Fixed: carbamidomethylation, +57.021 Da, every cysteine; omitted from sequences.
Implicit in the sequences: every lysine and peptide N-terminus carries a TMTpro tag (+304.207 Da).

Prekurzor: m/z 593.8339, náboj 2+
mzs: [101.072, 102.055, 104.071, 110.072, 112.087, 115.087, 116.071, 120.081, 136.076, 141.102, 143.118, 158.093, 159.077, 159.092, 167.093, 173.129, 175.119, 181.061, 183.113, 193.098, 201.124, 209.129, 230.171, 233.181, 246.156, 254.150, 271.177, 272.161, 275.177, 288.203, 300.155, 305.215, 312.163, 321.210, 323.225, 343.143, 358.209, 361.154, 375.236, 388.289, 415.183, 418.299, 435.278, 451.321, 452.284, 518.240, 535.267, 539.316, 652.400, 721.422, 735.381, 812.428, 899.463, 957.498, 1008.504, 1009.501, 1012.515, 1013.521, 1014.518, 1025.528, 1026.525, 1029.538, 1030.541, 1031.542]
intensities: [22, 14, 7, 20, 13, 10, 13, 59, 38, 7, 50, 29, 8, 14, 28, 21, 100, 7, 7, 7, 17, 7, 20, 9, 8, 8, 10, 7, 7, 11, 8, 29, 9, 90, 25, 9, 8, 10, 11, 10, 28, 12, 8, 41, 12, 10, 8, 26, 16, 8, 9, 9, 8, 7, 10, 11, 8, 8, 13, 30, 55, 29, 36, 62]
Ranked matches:
  FSLCSIR (0.99)
Molecular formula: C46[13C]7H88N12[15N]2O14S; Precursor mass error: +2.7 ppm; Share of listed intensity explained: 31%; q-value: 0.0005; Precursor neutral mass: 1185.653 Da; Order taken from the database: none
Identified fragments:
175.12	y1
288.20	y2
375.24	y3
535.27	y4
735.38	y6
452.28	b1
539.32	b2
652.40	b3
812.43	b4
899.46	b5
158.09	y1-NH3
271.18	y2-NH3
358.21	y3-NH3
518.24	y4-NH3
343.14	int SLC-H2O
361.15	int SLC
112.09	R-NH3 immonium
120.08	F immonium
305.22	whole tag

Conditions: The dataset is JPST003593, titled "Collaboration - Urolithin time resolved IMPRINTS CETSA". Taxon: Homo sapiens. Conditions of this sample: strain: HEK293; material: cells; fraction: 18. Digestion of the proteins employed trypsin. Instrument: Q Exactive (fragmentation by HCD).